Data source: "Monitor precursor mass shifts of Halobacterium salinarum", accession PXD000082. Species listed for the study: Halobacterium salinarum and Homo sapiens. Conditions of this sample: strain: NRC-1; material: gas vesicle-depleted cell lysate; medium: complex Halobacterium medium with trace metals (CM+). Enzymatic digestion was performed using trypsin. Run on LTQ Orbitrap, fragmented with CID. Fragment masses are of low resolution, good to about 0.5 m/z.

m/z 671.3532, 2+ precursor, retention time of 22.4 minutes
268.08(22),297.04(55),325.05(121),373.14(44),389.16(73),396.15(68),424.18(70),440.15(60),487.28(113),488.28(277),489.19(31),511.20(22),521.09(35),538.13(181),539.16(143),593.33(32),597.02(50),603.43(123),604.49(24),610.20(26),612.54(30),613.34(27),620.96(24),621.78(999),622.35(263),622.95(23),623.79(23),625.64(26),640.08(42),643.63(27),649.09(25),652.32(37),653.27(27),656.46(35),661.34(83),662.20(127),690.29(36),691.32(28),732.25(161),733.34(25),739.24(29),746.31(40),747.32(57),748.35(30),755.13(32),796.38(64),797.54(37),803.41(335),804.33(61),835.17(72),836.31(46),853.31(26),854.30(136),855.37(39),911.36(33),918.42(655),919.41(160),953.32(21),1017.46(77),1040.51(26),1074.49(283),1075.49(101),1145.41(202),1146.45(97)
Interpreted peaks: 268.08 -> b3 | 297.04 -> a4 | 325.05 -> b4 | 389.16 -> y3 | 396.15 -> a5 | 424.18 -> b5 | 488.28 -> y4 | 489.19 -> y4 isotope | 511.20 -> a6 | 538.13 -> y10^2 | 603.43 -> y5 | 604.49 -> y5 isotope | 610.20 -> b7 | 621.78 -> y12^2 | 662.20 -> precursor-H2O^2 | 732.25 -> y6 | 733.34 -> y6 isotope | 739.24 -> b8 | 803.41 -> y7 | 804.33 -> y7 isotope | 854.30 -> b9 | 855.37 -> b9 isotope | 918.42 -> y8 | 919.41 -> y8 isotope | 953.32 -> b10 | 1017.46 -> y9 | 1074.49 -> y10 | 1075.49 -> y10 isotope | 1145.41 -> y11 | 1146.45 -> y11 isotope
Sequences that fit: {"VPAGVDAEDVTIR": "firm, 99%"}
Monoisotopic mass: 1340.6936 Da | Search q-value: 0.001 | From protein: SufB domain protein (sufB2, Q9HRV5) | Location: 132-144 | Species: Halobacterium salinarum | Cleavage: one end was not made by the enzyme | Residues the ladder does not order: T11-R13